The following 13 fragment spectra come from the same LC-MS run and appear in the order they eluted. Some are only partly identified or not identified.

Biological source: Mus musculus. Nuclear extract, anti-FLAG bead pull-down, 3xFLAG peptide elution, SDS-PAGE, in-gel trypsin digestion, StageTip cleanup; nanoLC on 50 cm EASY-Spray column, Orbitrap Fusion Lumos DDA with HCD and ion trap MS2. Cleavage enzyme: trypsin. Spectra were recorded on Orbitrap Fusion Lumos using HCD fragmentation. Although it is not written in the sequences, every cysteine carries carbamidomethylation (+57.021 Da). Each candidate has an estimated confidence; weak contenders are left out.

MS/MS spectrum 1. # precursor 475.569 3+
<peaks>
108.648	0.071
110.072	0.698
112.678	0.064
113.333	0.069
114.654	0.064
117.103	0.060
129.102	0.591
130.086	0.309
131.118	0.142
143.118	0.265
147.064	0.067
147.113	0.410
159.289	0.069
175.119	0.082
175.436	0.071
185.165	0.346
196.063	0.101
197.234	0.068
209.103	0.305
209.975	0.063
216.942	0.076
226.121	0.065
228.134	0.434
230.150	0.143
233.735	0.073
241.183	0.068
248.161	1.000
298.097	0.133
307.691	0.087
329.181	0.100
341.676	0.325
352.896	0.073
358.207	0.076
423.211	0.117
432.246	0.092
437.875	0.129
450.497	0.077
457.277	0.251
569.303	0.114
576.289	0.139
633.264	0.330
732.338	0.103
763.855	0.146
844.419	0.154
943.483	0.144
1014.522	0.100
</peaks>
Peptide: ICHAVSTSHGLDK
Confidence: firm, 99%
Fragment ions: 110.072 (imm. H), 129.102 (y1-18), 130.086 (y1-17), 147.113 (y1), 432.246 (y4), 437.875 (y12^3+), 569.303 (y5), 576.289 (y11^2+), 844.419 (y8), 943.483 (y9), 1014.522 (y10)

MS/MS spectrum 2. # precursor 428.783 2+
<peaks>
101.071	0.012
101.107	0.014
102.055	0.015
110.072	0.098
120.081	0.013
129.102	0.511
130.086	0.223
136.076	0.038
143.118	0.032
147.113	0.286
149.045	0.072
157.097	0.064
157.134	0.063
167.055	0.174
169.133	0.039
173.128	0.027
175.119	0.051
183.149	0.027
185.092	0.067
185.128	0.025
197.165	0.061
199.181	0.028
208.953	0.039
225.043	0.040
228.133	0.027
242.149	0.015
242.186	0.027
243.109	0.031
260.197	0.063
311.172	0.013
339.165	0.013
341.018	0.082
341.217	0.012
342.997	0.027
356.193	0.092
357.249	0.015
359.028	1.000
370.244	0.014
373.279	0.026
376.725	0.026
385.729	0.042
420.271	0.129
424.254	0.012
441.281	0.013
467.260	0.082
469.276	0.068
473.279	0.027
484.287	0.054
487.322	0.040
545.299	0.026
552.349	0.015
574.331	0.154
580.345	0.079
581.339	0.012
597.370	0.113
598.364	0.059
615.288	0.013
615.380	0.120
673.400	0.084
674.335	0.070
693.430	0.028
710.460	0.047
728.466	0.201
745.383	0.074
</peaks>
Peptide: KLQNLLK
Confidence: firm, 98%
Fragment ions: 101.071 (imm. Q), 101.107 (a1), 129.102 (y1-18), 130.086 (y1-17), 147.113 (y1), 242.186 (b2), 260.197 (y2), 341.217 (int. NLL), 356.193 (int. LQN), 370.244 (b3), 373.279 (y3), 420.271 (p-17^2+), 467.260 (b4-17), 469.276 (int. LQNL), 484.287 (b4), 487.322 (y4), 580.345 (b5-17), 597.370 (b5), 615.380 (y5), 693.430 (b6-17), 710.460 (b6), 728.466 (y6)

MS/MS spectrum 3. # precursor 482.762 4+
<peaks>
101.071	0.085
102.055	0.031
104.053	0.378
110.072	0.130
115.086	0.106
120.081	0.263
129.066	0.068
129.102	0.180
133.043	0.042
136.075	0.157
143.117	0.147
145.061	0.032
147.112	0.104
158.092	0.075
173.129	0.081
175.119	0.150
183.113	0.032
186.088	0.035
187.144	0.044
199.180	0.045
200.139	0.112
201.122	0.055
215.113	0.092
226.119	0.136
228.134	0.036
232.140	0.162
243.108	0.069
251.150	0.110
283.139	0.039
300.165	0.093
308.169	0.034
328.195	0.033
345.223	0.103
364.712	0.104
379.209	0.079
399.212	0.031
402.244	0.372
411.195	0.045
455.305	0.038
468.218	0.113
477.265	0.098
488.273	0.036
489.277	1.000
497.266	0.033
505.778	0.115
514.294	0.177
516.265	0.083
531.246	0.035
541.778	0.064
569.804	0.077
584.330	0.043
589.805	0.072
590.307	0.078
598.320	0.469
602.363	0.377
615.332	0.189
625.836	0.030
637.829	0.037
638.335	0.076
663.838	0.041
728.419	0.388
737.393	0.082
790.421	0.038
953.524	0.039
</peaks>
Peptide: IHQHVLPQGQGMLSGIGR
Confidence: firm, 99%
Fragment ions: 101.071 (imm. Q), 104.053 (imm. M), 110.072 (imm. H), 145.061 (int. SG), 158.092 (y1-17), 173.129 (int. LS-28), 175.119 (y1), 183.113 (int. LS-18), 186.088 (int. QG), 201.122 (int. LS), 215.113 (y2-17), 226.119 (int. PQ), 228.134 (int. GIG), 232.140 (y2), 243.108 (int. GQG), 251.150 (b2), 283.139 (int. PQG), 308.169 (b5^2+), 328.195 (y3-17), 345.223 (y3), 364.712 (b6^2+), 379.209 (b3), 399.212 (b11^3+), 402.244 (y4), 411.195 (int. PQGQ), 468.218 (int. PQGQG), 477.265 (b8^2+), 488.273 (a4), 489.277 (y5), 497.266 (b9-17^2+), 505.778 (b9^2+), 516.265 (b4), 569.804 (b10^2+), 589.805 (b11-17^2+), 590.307 (b11-17^2+ M+1), 598.320 (b11^2+), 602.363 (y6), 615.332 (b5), 663.838 (b12^2+), 728.419 (b6), 790.421 (y8), 953.524 (b8)

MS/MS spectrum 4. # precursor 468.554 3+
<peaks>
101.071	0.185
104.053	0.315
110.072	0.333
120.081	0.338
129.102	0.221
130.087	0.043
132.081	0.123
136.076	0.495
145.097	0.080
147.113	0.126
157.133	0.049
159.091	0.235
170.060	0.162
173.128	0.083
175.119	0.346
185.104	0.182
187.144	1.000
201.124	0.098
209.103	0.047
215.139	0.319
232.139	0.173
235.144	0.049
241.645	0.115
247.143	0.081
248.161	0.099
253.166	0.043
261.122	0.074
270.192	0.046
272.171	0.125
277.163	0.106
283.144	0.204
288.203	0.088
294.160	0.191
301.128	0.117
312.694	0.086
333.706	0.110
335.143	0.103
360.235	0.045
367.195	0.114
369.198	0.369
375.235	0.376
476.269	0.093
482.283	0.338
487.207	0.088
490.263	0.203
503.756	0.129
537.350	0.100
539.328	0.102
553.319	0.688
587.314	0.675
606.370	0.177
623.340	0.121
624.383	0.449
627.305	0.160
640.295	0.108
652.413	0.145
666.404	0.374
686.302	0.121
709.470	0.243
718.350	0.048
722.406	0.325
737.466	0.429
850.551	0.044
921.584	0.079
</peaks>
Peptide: WYHAQMPDSLR
Confidence: firm, 99%
Fragment ions: 101.071 (imm. Q), 104.053 (imm. M), 110.072 (imm. H), 136.076 (imm. Y), 159.091 (imm. W), 175.119 (y1), 288.203 (y2), 294.160 (y5^2+), 335.143 (b5-17^2+), 375.235 (y3), 487.207 (b3), 490.263 (y4), 587.314 (y5), 686.302 (b5), 718.350 (y6)
Another precursor seems to contribute: LRPGISILALHGR/3 at m/z 468.29, with 232.139 (y2), 270.192 (b2), 369.198 (y3), 482.283 (y4), 537.350 (b5), 553.319 (y5), 624.383 (b6), 666.404 (y6), 737.466 (b7), 850.551 (b8), 921.584 (b9)

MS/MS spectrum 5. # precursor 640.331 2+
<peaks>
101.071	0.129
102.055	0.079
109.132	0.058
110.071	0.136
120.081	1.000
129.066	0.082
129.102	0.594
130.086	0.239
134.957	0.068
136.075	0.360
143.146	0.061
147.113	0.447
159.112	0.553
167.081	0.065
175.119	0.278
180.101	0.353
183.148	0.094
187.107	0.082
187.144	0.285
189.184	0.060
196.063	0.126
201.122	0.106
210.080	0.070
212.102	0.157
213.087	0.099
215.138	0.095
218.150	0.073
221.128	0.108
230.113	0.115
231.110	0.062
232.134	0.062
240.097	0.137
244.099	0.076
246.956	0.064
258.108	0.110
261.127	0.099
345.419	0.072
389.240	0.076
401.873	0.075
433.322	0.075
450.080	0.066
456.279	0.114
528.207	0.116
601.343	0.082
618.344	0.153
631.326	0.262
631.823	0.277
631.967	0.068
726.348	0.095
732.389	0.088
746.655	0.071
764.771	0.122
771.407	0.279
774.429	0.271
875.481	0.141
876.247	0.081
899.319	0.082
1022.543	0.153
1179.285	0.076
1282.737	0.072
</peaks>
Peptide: QEFTGVGATLEK
Confidence: firm, 99%
Fragment ions: 101.071 (a1), 102.055 (imm. E), 120.081 (imm. F), 129.102 (y1-18), 130.086 (y1-17), 147.113 (y1), 230.113 (a2), 240.097 (b2-18), 258.108 (b2), 389.240 (y3), 618.344 (y6), 631.326 (p-18^2+), 631.823 (p-17^2+), 774.429 (y8), 875.481 (y9), 1022.543 (y10)

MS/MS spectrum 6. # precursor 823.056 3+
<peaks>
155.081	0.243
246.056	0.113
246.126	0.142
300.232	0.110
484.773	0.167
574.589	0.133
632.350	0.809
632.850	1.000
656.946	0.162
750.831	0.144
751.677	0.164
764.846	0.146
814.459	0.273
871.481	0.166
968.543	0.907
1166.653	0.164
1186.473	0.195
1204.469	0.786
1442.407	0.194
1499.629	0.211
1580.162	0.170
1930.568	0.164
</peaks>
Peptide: DDERSEVDGGSGPPTPGPTTTLGPK
Confidence: tentative, 60%
Fragment ions: 155.081 (int. GP), 484.773 (y10^2+), 632.350 (y13^2+), 632.850 (y13^2+ M+1), 814.459 (y8), 871.481 (y9), 968.543 (y10), 1166.653 (y12), 1186.473 (b12-18), 1204.469 (b12), 1499.629 (b15)

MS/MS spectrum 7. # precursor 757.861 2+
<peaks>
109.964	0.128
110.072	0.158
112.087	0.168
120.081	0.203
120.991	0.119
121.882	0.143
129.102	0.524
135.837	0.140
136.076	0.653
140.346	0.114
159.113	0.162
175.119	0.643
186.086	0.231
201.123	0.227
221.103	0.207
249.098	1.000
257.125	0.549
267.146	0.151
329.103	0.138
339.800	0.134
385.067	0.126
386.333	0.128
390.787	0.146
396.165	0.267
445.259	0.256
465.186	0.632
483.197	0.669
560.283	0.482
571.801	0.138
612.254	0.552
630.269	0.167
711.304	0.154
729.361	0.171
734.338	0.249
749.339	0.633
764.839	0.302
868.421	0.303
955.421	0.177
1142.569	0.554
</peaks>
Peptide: (-17.03)-QHFSFPLDDRNR
Confidence: firm, 99%
Fragment ions: 110.072 (imm. H), 112.087 (imm. R-17), 120.081 (imm. F), 175.119 (y1), 221.103 (a2), 249.098 (b2), 396.165 (b3), 445.259 (y3), 465.186 (b4-18), 483.197 (b4), 560.283 (y4), 612.254 (b5-18), 630.269 (b5), 749.339 (p-17^2+), 868.421 (y7-17), 955.421 (b8)

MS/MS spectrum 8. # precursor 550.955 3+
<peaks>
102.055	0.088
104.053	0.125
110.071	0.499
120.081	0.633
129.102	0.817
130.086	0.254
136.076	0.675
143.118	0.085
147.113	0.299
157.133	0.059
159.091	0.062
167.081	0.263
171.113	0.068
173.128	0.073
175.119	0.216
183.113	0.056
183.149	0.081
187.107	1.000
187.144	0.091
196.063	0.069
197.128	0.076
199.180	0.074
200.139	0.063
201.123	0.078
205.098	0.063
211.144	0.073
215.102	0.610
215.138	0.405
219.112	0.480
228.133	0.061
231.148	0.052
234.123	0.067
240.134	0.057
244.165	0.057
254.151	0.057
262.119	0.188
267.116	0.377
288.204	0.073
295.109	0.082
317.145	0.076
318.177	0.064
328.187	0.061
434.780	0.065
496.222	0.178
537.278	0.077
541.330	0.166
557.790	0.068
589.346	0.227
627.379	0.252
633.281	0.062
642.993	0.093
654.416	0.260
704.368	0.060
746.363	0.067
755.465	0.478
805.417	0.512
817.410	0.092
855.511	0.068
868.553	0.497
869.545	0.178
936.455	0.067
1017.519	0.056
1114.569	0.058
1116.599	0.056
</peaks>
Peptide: KFNFPTVALHSMMK
Confidence: firm, 99%
Fragment ions: 104.053 (imm. M), 110.071 (imm. H), 120.081 (imm. F), 129.102 (y1-18), 130.086 (y1-17), 147.113 (y1), 205.098 (y3^2+), 317.145 (y5^2+), 496.222 (y4), 537.278 (b4), 557.790 (y10^2+), 633.281 (y5), 746.363 (y6), 817.410 (y7), 1017.519 (y9), 1114.569 (y10)

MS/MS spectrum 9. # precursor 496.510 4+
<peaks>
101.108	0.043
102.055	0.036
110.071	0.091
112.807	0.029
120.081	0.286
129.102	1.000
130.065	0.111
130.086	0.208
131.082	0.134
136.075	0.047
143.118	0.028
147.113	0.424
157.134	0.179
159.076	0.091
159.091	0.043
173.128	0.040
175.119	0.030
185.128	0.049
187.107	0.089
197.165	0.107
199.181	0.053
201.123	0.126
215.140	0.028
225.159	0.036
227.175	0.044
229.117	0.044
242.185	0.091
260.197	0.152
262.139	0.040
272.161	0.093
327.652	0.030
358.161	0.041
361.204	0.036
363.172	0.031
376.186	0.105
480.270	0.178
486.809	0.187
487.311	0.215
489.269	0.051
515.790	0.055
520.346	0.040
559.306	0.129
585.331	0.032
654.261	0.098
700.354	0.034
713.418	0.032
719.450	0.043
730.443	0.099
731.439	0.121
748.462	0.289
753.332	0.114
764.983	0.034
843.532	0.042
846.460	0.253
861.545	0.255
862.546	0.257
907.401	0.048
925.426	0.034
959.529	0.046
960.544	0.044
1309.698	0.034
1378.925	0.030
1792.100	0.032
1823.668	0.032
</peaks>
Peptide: VDGHSWALSAIDELKVDK
Confidence: firm, 99%
Fragment ions: 101.108 (imm. K), 102.055 (imm. E), 110.071 (imm. H), 129.102 (y1-18), 130.086 (y1-17), 147.113 (y1), 159.091 (imm. W), 187.107 (a2), 262.139 (y2), 272.161 (int. ALS), 358.161 (int. IDE), 361.204 (y3), 480.270 (y8^2+), 515.790 (y9^2+), 559.306 (y10^2+), 713.418 (y6-18), 731.439 (y6), 753.332 (b7), 846.460 (y7), 959.529 (y8)
Another precursor seems to contribute: KLLDFLIK/2 at m/z 495.32, with 242.185 (b2), 260.197 (y2), 520.346 (y4), 730.443 (b6), 748.462 (y6), 843.532 (b7), 861.545 (y7)

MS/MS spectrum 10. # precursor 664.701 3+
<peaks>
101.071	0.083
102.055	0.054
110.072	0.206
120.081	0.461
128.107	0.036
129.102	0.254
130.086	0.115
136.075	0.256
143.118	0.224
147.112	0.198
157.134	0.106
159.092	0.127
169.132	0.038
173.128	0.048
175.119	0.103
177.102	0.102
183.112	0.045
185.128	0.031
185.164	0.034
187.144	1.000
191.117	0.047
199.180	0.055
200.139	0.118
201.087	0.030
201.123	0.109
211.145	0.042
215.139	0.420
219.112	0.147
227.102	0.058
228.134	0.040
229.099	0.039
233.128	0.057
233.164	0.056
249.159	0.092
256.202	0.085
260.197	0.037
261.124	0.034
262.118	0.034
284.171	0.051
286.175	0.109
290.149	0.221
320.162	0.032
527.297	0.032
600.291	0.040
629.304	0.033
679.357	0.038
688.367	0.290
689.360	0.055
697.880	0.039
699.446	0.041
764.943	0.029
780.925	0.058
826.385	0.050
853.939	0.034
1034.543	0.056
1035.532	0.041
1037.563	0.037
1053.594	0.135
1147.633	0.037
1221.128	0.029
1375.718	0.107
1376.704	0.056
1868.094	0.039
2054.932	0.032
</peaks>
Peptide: TLAFAIPMIHSVLQWHK
Confidence: good, 90%
Fragment ions: 101.071 (imm. Q), 110.072 (imm. H), 120.081 (imm. F), 129.102 (y1-18), 130.086 (y1-17), 147.112 (y1), 157.134 (int. LA-28), 159.092 (imm. W), 185.128 (int. LA), 187.144 (a2), 191.117 (int. AF-28), 211.145 (int. IP), 215.139 (b2), 219.112 (int. AF), 229.099 (int. PM), 284.171 (y2), 286.175 (b3), 290.149 (int. AFA), 527.297 (int. VLQW), 679.357 (y11-18^2+), 688.367 (y11^2+), 1034.543 (y8), 1147.633 (y9), 1375.718 (y11)

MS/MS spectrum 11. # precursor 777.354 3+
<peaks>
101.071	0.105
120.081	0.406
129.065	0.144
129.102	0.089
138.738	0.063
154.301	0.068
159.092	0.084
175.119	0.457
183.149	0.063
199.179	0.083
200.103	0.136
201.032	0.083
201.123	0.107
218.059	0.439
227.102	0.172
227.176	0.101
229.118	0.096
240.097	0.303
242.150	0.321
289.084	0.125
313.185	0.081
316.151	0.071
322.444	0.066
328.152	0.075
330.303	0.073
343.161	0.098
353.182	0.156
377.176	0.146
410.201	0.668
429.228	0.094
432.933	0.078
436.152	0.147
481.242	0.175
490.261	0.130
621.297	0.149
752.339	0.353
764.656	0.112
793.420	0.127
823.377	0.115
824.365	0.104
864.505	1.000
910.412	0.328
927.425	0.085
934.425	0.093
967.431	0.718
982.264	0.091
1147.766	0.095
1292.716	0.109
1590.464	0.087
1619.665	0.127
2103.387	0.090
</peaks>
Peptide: GCFSDLDLIDNLGSAMMLSDR
Confidence: good, 90%
Fragment ions: 120.081 (imm. F), 175.119 (y1), 218.059 (b2), 316.151 (int. SDL), 343.161 (int. IDN), 377.176 (y3), 490.261 (y4), 621.297 (y5), 752.339 (y6), 823.377 (y7), 910.412 (y8), 967.431 (y9)

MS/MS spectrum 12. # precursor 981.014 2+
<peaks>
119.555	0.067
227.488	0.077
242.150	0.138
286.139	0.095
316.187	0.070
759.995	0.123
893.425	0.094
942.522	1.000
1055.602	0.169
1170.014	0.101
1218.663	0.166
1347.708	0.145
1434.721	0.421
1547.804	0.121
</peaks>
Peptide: DGIQLSEYLPEVTDLLR
Confidence: good, 90%
Fragment ions: 242.150 (int. IQ), 286.139 (b3), 942.522 (y8), 1055.602 (y9), 1218.663 (y10), 1347.708 (y11), 1434.721 (y12), 1547.804 (y13)

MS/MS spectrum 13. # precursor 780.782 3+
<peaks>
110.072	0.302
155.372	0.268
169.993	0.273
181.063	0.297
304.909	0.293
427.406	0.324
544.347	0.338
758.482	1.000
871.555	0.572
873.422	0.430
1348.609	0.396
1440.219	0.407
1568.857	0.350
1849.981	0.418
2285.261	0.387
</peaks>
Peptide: ITSGLSEANIQELLLTLNGIIK
Confidence: tentative, 60%
Fragment ions: 544.347 (y5), 758.482 (y7), 871.555 (y8), 873.422 (b9)